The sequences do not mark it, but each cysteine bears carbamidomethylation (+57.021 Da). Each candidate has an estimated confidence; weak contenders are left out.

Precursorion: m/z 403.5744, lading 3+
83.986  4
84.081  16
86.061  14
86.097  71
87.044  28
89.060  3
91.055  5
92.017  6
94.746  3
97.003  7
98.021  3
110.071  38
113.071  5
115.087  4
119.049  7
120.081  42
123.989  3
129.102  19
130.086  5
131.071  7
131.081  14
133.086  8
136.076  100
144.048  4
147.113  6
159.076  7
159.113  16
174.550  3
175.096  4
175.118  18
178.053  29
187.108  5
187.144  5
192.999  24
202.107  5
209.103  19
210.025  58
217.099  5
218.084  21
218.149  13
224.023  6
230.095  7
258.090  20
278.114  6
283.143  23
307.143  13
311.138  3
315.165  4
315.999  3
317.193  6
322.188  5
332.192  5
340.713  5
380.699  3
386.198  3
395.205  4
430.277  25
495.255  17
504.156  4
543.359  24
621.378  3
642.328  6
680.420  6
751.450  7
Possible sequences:
- GTISVAHLLAAR - confident, 99%
PTMs: none
Formula: C53H93N17O15
Calculated mass: 1207.7037 Da
Share of listed intensity explained: 27%
Cleavages seen: 7 of 11
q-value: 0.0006
Measured neutral mass: 1207.701 Da
Annotation:
83.986  4 "unknown"
84.081  16 "unknown"
86.061  14 "unknown"
86.097  71 "immonium L/I"
87.044  28 "unknown"
89.060  3 "unknown"
91.055  5 "unknown"
92.017  6 "unknown"
94.746  3 "unknown"
97.003  7 "unknown"
98.021  3 "unknown"
110.071  38 "immonium H"
113.071  5 "unknown"
115.087  4 "unknown"
119.049  7 "unknown"
120.081  42 "unknown"
123.989  3 "unknown"
129.102  19 "unknown"
130.086  5 "unknown"
131.071  7 "unknown"
131.081  14 "a2"
133.086  8 "unknown"
136.076  100 "unknown"
144.048  4 "unknown"
147.113  6 "unknown"
159.076  7 "b2"
159.113  16 "unknown"
174.550  3 "unknown"
175.096  4 "unknown"
175.118  18 "y1"
178.053  29 "unknown"
187.108  5 "unknown"
187.144  5 "unknown"
192.999  24 "unknown"
202.107  5 "unknown"
209.103  19 "unknown"
210.025  58 "unknown"
217.099  5 "unknown"
218.084  21 "unknown"
218.149  13 "unknown"
224.023  6 "unknown"
230.095  7 "unknown"
258.090  20 "unknown"
278.114  6 "unknown"
283.143  23 "unknown"
307.143  13 "unknown"
311.138  3 "unknown"
315.165  4 "unknown"
315.999  3 "unknown"
317.193  6 "y3"
322.188  5 "internal-AHL"
332.192  5 "unknown"
340.713  5 "y6++"
380.699  3 "unknown"
386.198  3 "unknown"
395.205  4 "internal-SVAH"
430.277  25 "y4"
495.255  17 "unknown"
504.156  4 "unknown"
543.359  24 "y5"
621.378  3 "unknown"
642.328  6 "unknown"
680.420  6 "y6"
751.450  7 "y7"

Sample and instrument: Sample from Xenopus laevis. Experimental condition: material: oocyte lysate, cross-linked, size-exclusion void-volume fractions; time: stage II oocyte. Cleaved with trypsin. The instrument used was Q Exactive.